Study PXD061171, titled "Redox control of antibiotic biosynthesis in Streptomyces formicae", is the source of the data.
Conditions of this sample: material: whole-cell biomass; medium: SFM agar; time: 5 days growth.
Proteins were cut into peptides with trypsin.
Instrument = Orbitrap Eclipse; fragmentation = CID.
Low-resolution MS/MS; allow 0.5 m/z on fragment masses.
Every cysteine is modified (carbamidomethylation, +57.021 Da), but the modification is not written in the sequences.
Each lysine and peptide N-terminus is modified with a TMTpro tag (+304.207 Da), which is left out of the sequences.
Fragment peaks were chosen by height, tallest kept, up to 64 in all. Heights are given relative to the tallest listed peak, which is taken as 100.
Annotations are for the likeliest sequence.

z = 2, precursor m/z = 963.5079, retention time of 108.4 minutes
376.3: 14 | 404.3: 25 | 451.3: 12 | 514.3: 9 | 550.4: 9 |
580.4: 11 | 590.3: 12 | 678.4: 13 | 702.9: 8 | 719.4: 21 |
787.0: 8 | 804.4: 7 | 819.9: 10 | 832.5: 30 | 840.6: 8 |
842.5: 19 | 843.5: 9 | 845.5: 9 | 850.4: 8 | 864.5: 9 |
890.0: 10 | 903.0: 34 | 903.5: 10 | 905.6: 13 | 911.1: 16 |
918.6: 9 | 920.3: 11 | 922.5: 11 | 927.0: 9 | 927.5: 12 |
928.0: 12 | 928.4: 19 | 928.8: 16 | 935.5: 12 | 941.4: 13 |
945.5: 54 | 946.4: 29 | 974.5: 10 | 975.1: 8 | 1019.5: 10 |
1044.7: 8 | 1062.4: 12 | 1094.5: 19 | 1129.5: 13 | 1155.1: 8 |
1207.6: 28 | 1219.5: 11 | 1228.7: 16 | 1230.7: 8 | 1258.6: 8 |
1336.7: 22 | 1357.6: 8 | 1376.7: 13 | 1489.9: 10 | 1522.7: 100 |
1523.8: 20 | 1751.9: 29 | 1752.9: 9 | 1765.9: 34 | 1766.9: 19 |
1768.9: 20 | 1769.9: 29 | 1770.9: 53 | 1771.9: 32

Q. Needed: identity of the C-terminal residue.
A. Arginine, written R.

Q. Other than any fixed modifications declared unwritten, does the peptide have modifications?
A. No reportable modification.

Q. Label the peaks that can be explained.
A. y12 = 1522.7, b4 = 832.5, b12 = 1751.9, y10 = 1207.6, b1 = 404.3, y11 = 1336.7, b3 = 719.4, y12 M+1 = 1523.8, y9 = 1094.5, a1 = 376.3, y6 = 678.4, b9 = 1376.7, b2 = 590.3, b10 = 1489.9, y4 = 550.4, b12 M+1 = 1752.9, y7 = 864.5, b7-H2O = 1230.7, b6-H2O = 1044.7, a4 = 804.4

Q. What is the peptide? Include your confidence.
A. VWELETWGALFDR (prob. 99%)

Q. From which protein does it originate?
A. Succinate dehydrogenase flavoprotein subunit (KY5_5206c, A0A291QFH3), residues 98 to 110; number of other genes with the same peptide: 1.

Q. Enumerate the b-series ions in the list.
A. b1, b2, b3, b4, b9, b10 and b12.

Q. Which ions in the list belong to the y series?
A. y4, y6, y7, y9, y10, y11 and y12.